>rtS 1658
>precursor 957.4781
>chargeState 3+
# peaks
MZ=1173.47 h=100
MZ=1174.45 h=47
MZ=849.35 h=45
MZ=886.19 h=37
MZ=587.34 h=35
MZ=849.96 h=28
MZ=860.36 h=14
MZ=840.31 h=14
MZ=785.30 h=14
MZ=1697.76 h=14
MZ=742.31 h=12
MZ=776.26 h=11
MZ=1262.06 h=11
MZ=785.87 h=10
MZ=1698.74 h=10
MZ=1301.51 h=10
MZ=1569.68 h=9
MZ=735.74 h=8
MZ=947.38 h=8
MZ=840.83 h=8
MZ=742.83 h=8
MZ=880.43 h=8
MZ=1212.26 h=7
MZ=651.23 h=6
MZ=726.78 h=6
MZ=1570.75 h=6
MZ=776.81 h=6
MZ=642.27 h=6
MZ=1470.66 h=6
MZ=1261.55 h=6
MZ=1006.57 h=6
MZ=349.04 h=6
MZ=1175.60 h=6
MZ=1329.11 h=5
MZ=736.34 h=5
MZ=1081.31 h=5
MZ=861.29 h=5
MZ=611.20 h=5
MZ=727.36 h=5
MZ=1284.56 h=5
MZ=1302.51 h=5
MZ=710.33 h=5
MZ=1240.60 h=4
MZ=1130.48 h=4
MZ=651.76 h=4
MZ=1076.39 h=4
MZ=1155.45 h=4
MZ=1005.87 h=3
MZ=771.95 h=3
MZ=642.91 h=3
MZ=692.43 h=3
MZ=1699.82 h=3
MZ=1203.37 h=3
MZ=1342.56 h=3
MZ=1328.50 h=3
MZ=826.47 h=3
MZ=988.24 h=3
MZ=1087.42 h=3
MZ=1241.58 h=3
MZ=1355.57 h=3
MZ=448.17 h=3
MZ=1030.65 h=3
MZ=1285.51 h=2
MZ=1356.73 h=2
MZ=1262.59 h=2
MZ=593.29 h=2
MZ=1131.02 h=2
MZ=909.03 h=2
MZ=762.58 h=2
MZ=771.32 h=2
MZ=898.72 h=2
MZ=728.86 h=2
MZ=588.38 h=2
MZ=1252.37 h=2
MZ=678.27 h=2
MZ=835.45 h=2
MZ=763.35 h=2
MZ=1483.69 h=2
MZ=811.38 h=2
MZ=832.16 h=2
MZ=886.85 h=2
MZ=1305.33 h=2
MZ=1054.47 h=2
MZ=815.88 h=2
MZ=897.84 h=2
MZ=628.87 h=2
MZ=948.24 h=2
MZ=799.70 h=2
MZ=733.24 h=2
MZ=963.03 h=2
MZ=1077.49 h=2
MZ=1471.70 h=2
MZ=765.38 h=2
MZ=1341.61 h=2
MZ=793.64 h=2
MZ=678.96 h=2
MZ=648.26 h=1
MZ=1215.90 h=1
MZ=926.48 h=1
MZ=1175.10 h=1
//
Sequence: TLPEAVVTDKGETEVQPESPDTVVSDK (0.99)
PTMs: none; Chemical formula: C122H200N30O49; Error: +1.5 ppm; Specificity: one end was not made by the enzyme
Marked peaks:
  349.04 y3
  448.17 y4
  648.26 y6
  860.36 y8
  947.38 y9
  1076.39 y10
  1173.47 y11
  587.34 y11(2+)
  1301.51 y12
  651.23 y12(2+)
  909.03 y17(2+)
  1030.65 y19(2+)
  1130.48 y21(2+)
  1328.50 y25(2+)
  886.19 y25(3+)
  611.20 b6
  710.33 b7
  811.38 b8
  1054.47 b10
  1240.60 b12
  1341.61 b13
  1470.66 b14
  735.74 b14(2+)
  1569.68 b15
  785.30 b15(2+)
  1697.76 b16
  849.35 b16(2+)
  1005.87 b19(2+)
  1212.26 b23(2+)
  1262.06 b24(2+)
  1155.45 y11-18
  1284.56 y12-17
  593.29 b6-18
  726.78 b14-18(2+)
  776.26 b15-18(2+)
  840.31 b16-18(2+)
  861.29 y8 isotope
  948.24 y9 isotope
  1077.49 y10 isotope
  1174.45 y11 isotope
  1241.58 b12 isotope
  1285.51 y12-17 isotope
  1302.51 y12 isotope
  1471.70 b14 isotope
  1570.75 b15 isotope
  1698.74 b16 isotope

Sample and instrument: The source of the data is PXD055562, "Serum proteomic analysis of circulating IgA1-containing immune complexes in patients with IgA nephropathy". The study asks which serum proteins travel with IgA1 in circulating immune complexes in IgA nephropathy. Serum IgA1 from patients and healthy controls was purified and separated by size exclusion chromatography into three molecular forms: immune complexes, polymeric IgA1 and monomeric IgA1. Each form was proteolytically digested and its proteome profiled by LC-MS. Sample conditions: organism: Homo sapiens; material: blood serum; extract: polymeric IgA1 fraction. Proteolytic enzyme: trypsin. The mass spectrometer was LTQ Orbitrap Velos. Expect fragment mass errors of up to 0.5 m/z.